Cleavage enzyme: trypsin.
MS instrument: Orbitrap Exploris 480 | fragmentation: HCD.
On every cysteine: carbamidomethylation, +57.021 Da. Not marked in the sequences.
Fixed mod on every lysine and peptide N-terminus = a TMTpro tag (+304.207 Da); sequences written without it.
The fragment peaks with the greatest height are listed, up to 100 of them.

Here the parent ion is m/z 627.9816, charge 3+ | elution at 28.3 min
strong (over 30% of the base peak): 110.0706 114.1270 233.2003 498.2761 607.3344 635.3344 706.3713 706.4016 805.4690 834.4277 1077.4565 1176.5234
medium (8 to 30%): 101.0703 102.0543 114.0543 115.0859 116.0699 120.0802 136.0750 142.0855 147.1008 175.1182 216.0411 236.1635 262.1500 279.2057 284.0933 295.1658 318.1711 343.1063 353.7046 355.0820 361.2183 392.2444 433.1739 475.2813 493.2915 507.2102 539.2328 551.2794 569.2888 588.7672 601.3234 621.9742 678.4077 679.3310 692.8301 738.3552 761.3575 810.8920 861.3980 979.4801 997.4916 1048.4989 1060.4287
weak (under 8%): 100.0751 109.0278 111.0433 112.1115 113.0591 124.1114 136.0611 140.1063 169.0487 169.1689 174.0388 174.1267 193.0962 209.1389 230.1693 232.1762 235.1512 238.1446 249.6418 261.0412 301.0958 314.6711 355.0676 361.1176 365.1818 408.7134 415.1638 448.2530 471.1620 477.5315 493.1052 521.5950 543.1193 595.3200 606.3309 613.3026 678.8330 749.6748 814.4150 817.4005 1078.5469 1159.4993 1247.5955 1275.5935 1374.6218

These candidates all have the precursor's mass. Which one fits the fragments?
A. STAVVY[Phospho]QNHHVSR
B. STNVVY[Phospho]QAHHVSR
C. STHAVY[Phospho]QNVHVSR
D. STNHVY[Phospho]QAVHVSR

Selected: B, STNVVY[Phospho]QAHHVSR. The b and y ions that match come to 13 for A, 24 for B, 10 for C and 12 for D.

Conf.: very strong, 99%
Ion assignments: 101.0703 (Imm-Q), 110.0706 (Imm-H), 136.0750 (Imm-Y), 175.1182 (y1), 216.0411 (Imm-Y(ph)), 249.6418 (y4 2+), 262.1500 (y2), 318.1711 (y5 2+), 343.1063 (internal VY[Phospho]), 361.2183 (y3), 392.2444 (b1), 408.7134 (y7-H2O 2+), 471.1620 (internal VY[Phospho]Q), 475.2813 (b2-H2O), 493.2915 (b2), 498.2761 (y4), 539.2328 (y8 2+), 588.7672 (y9 2+), 595.3200 (precursor-H3PO4 3+), 607.3344 (b3), 621.9742 (precursor-H2O 3+), 635.3344 (y5), 678.4077 (a4), 692.8301 (b9 2+), 706.3713 (y6), 706.4016 (b4), 761.3575 (b10 2+), 805.4690 (b5), 810.8920 (b11 2+), 817.4005 (y7-NH3), 834.4277 (y7), 1048.4989 (b6), 1060.4287 (y8-NH3), 1077.4565 (y8), 1159.4993 (y9-NH3), 1176.5234 (y9), 1247.5955 (b8), 1275.5935 (y10)